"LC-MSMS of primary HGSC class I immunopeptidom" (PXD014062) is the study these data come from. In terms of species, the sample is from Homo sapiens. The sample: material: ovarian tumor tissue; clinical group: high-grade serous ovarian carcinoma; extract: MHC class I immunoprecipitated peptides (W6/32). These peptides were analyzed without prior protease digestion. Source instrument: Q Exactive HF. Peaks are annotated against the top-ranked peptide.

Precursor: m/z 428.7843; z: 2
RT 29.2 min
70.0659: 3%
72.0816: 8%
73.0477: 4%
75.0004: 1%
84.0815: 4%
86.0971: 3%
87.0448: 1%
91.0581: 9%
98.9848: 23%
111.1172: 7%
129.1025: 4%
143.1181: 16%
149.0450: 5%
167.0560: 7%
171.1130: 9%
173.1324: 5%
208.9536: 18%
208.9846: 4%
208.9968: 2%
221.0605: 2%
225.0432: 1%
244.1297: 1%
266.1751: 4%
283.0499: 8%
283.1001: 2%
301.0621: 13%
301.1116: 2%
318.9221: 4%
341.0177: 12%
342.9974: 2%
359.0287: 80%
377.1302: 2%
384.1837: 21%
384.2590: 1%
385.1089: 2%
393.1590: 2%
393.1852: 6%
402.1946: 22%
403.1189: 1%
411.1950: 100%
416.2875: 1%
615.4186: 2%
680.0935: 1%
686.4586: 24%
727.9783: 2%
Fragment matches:
- 72.08: immonium V
- 84.08: immonium K-NH3
- 86.10: immonium L/I
- 129.10: y1-H2O
- 143.12: a2
- 171.11: b2
- 416.29: y4
- 615.42: y6
- 686.46: y7
Top candidate: AVAAKLGVK, probability 90%
Modifications: none
Calculated mass: 855.5542 Da
Precursor mass error: -0.2 ppm
Organism: Homo sapiens
Precursor neutral mass: 855.554 Da
Order taken from the database: A1-V2, A4-K5, L6-K9